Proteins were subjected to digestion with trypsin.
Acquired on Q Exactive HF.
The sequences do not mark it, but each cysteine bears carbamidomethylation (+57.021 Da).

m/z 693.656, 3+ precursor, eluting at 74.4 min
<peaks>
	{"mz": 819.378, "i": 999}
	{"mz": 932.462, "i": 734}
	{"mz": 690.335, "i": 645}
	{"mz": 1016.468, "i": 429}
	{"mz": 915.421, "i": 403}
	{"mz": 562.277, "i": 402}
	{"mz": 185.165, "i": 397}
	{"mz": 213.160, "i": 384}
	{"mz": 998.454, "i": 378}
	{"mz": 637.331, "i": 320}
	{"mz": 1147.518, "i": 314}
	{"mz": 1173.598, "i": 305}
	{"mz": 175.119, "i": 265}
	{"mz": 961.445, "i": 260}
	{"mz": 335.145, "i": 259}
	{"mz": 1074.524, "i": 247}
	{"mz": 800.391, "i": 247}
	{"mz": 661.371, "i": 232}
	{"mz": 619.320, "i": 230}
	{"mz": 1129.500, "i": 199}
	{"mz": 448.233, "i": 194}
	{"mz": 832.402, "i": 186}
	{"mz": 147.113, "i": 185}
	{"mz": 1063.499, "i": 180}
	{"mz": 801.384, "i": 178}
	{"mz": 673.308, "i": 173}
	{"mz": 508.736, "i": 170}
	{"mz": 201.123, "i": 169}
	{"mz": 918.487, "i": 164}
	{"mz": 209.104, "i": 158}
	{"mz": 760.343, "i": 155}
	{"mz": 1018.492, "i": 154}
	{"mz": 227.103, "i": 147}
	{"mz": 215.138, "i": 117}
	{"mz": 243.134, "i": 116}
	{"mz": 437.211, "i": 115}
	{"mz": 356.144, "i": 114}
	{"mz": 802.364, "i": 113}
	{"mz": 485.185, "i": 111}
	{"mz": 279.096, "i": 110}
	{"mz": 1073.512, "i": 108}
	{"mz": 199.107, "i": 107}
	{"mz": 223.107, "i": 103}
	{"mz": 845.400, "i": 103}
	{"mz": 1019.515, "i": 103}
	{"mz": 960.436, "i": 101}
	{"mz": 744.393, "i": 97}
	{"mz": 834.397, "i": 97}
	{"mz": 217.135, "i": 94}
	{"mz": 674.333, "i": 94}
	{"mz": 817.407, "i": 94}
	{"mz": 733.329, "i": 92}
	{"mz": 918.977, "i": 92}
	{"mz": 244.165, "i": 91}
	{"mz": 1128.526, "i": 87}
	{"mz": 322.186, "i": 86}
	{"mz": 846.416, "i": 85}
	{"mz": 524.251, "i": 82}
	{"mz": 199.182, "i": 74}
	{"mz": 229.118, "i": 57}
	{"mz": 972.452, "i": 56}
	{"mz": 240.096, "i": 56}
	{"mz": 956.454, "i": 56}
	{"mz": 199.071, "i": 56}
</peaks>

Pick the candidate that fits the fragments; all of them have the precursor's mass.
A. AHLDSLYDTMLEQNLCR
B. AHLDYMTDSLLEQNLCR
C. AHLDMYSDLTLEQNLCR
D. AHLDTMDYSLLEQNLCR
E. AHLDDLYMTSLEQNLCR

Option A. b and y ions matched to peaks: 17 for A, 11 for B, 11 for C, 11 for D and 11 for E.

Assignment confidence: good
Ion assignments: 819.378: y6, 932.462: y7, 690.335: y5, 1016.468: b9, 915.421: b8, 562.277: y4, 998.454: b9-H2O, 637.331: b6, 1147.518: b10, 175.119: y1, 800.391: b7, 619.320: b6-H2O, 1129.500: b10-H2O, 448.233: y3, 1063.499: y8, 673.308: y5-NH3, 508.736: b9(2+), 201.123: internal SL, 209.104: b2, 215.138: internal LE-CO, 243.134: internal LE, 437.211: b4, 279.096: internal YD, 322.186: b3, 524.251: b5, 229.118: internal LD